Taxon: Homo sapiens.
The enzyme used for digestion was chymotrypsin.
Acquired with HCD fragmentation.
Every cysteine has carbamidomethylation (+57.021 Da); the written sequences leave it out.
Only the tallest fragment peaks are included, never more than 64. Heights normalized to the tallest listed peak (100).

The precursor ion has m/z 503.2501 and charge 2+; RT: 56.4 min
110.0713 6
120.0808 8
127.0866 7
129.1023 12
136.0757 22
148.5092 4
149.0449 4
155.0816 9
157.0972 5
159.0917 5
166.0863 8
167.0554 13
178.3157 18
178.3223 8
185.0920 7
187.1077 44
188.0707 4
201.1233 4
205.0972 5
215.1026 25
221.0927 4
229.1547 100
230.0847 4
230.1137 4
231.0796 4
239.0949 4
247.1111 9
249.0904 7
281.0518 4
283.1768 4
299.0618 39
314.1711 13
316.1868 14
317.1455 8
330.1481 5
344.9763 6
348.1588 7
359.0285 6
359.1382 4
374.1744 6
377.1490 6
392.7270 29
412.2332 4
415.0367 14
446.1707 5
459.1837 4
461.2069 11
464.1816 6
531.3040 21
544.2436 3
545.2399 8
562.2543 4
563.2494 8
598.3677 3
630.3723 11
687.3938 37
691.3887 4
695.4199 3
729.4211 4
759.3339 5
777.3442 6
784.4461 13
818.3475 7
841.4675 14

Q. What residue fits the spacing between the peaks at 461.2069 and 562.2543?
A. It works out to 101.0474, which fits threonine (T) (residue mass 101.0477).

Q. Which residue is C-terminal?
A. L/I = leucine or isoleucine.

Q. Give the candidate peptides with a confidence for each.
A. DVVM[Oxidation]TQSPL (prob. 0.99)

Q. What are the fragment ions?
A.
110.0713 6 unassigned
120.0808 8 unassigned
127.0866 7 unassigned
129.1023 12 unassigned
136.0757 22 unassigned
148.5092 4 unassigned
149.0449 4 unassigned
155.0816 9 unassigned
157.0972 5 unassigned
159.0917 5 unassigned
166.0863 8 unassigned
167.0554 13 unassigned
178.3157 18 unassigned
178.3223 8 unassigned
185.0920 7 unassigned
187.1077 44 a2
188.0707 4 unassigned
201.1233 4 unassigned
205.0972 5 unassigned
215.1026 25 b2
221.0927 4 unassigned
229.1547 100 y2
230.0847 4 unassigned
230.1137 4 unassigned
231.0796 4 unassigned
239.0949 4 unassigned
247.1111 9 unassigned
249.0904 7 unassigned
281.0518 4 unassigned
283.1768 4 unassigned
299.0618 39 unassigned
314.1711 13 b3
316.1868 14 y3
317.1455 8 internal-TQS
330.1481 5 internal-VM[Oxidation]T-H2O
344.9763 6 unassigned
348.1588 7 internal-VM[Oxidation]T
359.0285 6 unassigned
359.1382 4 internal-M[Oxidation]TQ-H2O
374.1744 6 unassigned
377.1490 6 internal-M[Oxidation]TQ
392.7270 29 unassigned
412.2332 4 unassigned
415.0367 14 unassigned
446.1707 5 unassigned
459.1837 4 unassigned
461.2069 11 b4
464.1816 6 internal-M[Oxidation]TQS
531.3040 21 unassigned
544.2436 3 b5-H2O
545.2399 8 unassigned
562.2543 4 b5
563.2494 8 unassigned
598.3677 3 unassigned
630.3723 11 unassigned
687.3938 37 unassigned
691.3887 4 unassigned
695.4199 3 unassigned
729.4211 4 unassigned
759.3339 5 b7-H2O
777.3442 6 b7
784.4461 13 unassigned
818.3475 7 unassigned
841.4675 14 unassigned

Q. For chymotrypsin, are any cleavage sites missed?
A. None were missed.